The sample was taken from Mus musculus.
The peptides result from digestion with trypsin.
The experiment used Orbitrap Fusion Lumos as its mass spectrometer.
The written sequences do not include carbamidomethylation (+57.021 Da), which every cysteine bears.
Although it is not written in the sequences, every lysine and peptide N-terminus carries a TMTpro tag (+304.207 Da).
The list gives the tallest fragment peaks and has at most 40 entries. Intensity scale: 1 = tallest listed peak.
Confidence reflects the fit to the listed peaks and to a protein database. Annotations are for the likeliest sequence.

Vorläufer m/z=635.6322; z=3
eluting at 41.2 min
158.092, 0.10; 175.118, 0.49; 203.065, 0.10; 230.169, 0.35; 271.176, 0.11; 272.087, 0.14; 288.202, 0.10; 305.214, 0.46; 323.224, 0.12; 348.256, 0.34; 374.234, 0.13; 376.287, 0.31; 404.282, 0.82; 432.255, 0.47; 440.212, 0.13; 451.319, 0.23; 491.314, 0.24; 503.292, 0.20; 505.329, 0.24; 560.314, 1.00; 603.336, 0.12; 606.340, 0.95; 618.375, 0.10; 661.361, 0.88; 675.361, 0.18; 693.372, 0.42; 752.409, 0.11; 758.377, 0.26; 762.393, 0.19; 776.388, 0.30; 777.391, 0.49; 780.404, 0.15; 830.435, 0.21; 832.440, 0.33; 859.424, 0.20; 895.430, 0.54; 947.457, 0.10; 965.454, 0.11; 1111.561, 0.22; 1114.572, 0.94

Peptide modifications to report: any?
Yes, this peptide carries oxidation on M8.

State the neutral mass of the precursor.
Using (m/z − 1.00728) × 3, the mass is 1903.875 Da.

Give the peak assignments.
158.09 -> y1-NH3+ | 175.12 -> y1+ | 203.07 -> internal-SD | 271.18 -> y2-NH3+ | 288.20 -> y2+ | 305.21 -> tag ion | 376.29 -> a1+ | 404.28 -> b1+ | 432.26 -> y4+ | 491.31 -> b2+ | 503.29 -> y5+ | 560.31 -> y6+ | 606.34 -> b3+ | 661.36 -> y7+ | 675.36 -> b4-H2O+ | 693.37 -> b4+ | 752.41 -> a5+ | 758.38 -> y8-H2O+ | 762.39 -> b5-H2O+ | 776.39 -> y8+ | 780.40 -> b5+ | 859.42 -> y9-CH4SO+ | 895.43 -> b6+

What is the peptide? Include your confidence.
VSDSSDSM[Oxidation]DTGAGSIR
Match probability: 0.99

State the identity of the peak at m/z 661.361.
m/z 661.361: y7+, the last 7 residues (TGAGSIR), charge 1+.

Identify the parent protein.
ATPase inhibitor, mitochondrial (Atp5if1, O35143), residues 26 to 41.